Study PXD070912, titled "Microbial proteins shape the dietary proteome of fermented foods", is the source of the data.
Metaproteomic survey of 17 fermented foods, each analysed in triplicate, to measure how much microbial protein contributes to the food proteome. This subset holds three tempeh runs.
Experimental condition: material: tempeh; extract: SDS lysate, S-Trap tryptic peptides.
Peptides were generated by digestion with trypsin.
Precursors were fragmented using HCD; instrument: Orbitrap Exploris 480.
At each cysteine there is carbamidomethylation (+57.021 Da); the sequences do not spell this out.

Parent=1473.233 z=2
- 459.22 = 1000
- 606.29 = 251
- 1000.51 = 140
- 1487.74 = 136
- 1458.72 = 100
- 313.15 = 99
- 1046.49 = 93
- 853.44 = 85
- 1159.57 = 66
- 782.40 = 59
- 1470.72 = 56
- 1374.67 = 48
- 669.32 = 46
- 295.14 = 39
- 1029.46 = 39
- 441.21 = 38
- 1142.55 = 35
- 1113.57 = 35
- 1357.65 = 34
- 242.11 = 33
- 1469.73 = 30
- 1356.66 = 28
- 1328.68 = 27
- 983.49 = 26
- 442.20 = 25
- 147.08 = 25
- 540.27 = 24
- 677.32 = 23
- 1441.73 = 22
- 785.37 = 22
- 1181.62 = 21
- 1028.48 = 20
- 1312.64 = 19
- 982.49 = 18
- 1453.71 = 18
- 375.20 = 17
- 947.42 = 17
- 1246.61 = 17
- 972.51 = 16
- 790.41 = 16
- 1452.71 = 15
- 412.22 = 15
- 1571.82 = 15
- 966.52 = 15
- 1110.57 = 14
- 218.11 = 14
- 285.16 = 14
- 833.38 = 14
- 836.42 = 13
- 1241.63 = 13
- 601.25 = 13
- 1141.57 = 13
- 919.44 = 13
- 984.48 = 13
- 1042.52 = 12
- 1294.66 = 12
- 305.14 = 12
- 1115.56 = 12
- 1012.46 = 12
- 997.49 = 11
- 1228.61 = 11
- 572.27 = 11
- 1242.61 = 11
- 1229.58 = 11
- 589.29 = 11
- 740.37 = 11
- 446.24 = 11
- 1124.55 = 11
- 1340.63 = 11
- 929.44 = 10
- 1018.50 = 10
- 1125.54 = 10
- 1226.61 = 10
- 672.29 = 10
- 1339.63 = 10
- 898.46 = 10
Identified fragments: {"y1 +Q": 147.08, "y2 +A": 218.11, "y3 +S": 305.14, "y5 +PG": 459.22, "y6 +F": 606.29, "y7 +A": 677.32, "y8 +L": 790.41, "y9 +E": 919.44, "y14": 1458.72, "b3 +NFL": 375.20, "b4 +A": 446.24, "b8": 833.38, "b9 +N": 947.42, "b10 +V": 1046.49, "b11 +I": 1159.57, "b12 +S": 1246.61, "b13 +Q": 1374.67, "b14 +I": 1487.74, "y5-H2O": 441.21, "b10-H2O": 1028.48, "b10-NH3": 1029.46, "b11-NH3": 1142.55, "b12-NH3": 1229.58, "b13-H2O": 1356.66, "b14-H2O": 1469.73, "b14-NH3": 1470.72, "int PGS": 242.11, "int PSQ-H2O": 295.14, "int PSQ": 313.15, "int PSQV": 412.22, "int PSQVQ": 540.27, "int PSQVQE": 669.32}
Top candidate: NFLAGSQDNVISQIPSQVQELAFPGSAQ
Estimated confidence: 99%
PTMs: none; Molecular formula: C129H201N35O44; Matched intensity: 72%; Backbone bonds with an ion: 17 of 27; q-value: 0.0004; Neutral mass: 2944.451 Da